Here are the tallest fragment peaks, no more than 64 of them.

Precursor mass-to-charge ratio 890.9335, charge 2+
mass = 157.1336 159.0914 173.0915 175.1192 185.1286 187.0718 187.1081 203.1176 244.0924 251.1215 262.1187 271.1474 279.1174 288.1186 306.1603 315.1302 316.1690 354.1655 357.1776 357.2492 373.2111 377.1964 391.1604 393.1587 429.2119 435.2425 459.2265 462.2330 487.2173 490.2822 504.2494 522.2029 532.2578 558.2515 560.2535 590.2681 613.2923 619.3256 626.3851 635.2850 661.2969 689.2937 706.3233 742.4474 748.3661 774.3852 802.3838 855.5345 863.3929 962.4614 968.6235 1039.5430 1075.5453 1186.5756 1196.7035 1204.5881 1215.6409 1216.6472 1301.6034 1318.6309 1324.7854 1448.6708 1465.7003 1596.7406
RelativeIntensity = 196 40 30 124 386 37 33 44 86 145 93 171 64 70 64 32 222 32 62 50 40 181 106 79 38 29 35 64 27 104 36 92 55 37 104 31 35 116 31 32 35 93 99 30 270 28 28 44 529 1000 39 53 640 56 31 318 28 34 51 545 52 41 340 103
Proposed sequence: ALMFNEIVDEEIAMR
Estimated probability: 99%
Also possible: none
Calculated monoisotopic mass: 1779.8535 Da
Mass error: -0.6 ppm
Bonds covered: 13 of 14
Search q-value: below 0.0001
Neutral mass: 1779.852 Da
Residues the ladder does not order: A1-L2
Matched peaks: a(2) 157.1336 | y(1) 175.1192 | b(2) 185.1286 | internal NE 244.0924 | internal MF-CO 251.1215 | internal FN 262.1187 | internal MF 279.1174 | y(2) 306.1603 | b(3) 316.1690 | internal NEI 357.1776 | y(3) 377.1964 | internal FNE 391.1604 | internal MFN 393.1587 | y(4) 490.2822 | internal FNEI 504.2494 | internal MFNE 522.2029 | b(5)-NH3 560.2535 | y(5) 619.3256 | b(6)-NH3 689.2937 | b(6) 706.3233 | y(6) 748.3661 | b(7)-NH3 802.3838 | y(7) 863.3929 | y(8) 962.4614 | y(9) 1075.5453 | y(10)-H2O 1186.5756 | y(10) 1204.5881 | y(11)-NH3 1301.6034 | y(11) 1318.6309 | y(12)-NH3 1448.6708 | y(12) 1465.7003 | y(13) 1596.7406

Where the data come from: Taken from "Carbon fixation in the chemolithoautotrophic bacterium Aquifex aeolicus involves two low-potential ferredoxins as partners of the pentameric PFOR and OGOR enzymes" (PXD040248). organism=Aquifex aeolicus. Conditions of this sample: strain: VF5; material: cells; medium: SME mineral medium with thiosulfate under H2/CO2; time: late exponential phase; extract: total protein extract (5% SDS), S-Trap digestion. Digestion protease: trypsin. Instrument and fragmentation method: Q Exactive, HCD.